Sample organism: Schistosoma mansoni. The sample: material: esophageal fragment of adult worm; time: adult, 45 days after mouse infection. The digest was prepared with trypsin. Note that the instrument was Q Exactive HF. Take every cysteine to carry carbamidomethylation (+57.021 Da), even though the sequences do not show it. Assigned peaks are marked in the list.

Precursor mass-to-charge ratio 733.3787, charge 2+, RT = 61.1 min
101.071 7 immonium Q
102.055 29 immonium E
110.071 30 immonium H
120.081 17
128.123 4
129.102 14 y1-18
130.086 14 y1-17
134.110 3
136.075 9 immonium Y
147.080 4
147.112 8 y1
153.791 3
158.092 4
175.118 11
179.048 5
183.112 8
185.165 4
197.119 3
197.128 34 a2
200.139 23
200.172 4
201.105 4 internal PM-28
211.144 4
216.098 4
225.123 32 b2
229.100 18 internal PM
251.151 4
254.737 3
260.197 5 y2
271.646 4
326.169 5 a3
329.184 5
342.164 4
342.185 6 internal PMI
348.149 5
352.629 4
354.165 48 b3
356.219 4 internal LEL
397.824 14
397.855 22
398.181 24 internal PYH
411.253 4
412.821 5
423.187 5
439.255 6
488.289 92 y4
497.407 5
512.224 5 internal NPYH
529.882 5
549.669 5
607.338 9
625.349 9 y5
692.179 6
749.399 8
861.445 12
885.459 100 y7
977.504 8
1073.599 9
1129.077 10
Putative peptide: [-17.0265]-QLELNPYHPMIK 0.99
Chemical formula: C68H104N16O18S
Theoretical neutral mass: 1464.7435 Da
Precursor mass error: -0.5 ppm
Explained intensity: 65%
Backbone bonds with an ion: 7 of 11
Measured neutral mass: 1464.743 Da
Stretches of unproven order: Q1-L2, L4-N5, P6-Y7, P9-M10